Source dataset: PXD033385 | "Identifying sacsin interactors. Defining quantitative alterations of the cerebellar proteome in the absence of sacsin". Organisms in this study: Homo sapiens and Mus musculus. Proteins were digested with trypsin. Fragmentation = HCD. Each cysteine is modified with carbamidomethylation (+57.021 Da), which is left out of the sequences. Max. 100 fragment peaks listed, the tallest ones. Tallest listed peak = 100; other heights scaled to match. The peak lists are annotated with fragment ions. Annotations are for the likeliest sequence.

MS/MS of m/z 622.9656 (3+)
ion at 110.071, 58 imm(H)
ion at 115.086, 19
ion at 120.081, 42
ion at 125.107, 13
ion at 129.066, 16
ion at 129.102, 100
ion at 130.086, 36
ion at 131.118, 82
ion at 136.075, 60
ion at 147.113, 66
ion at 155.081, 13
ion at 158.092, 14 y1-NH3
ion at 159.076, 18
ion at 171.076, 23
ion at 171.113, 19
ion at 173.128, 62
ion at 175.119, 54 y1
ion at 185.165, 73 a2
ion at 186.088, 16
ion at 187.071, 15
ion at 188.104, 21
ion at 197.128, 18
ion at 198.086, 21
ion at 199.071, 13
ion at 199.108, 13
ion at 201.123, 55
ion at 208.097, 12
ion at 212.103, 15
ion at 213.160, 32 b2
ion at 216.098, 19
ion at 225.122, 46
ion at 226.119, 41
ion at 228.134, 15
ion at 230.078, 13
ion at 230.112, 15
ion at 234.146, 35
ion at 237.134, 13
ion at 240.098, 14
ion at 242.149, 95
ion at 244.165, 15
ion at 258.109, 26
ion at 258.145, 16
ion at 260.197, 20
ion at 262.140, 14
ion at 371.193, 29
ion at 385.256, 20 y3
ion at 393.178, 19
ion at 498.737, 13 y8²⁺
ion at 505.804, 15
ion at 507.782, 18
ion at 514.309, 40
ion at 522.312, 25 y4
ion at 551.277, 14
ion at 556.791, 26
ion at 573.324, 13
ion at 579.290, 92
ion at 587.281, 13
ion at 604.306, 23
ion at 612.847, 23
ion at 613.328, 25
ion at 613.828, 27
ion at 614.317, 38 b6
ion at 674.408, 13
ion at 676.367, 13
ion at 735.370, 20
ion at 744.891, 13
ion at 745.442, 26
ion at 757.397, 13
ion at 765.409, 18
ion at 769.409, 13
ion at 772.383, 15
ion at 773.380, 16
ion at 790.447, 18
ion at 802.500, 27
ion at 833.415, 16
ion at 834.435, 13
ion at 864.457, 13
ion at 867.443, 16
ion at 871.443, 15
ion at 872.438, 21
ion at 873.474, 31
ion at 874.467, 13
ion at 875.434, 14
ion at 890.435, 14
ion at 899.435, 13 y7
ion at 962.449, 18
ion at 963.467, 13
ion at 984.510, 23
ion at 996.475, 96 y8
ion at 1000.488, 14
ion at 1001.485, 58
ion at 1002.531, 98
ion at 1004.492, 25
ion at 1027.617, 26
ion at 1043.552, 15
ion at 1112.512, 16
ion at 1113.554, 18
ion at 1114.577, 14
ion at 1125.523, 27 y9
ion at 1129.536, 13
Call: VLNADTQEPMMDHPLR
Certainty: near certain, 99%
Modified residues: none
Elemental formula: C78H127N23O26S2
Theoretical neutral mass: 1865.8764 Da
Intensity explained: 17%
Bond coverage: 8 of 15
Observed mass: 1865.875 Da
Order taken from the database: V1-L2, N3-T6, M10-D12, P14-L15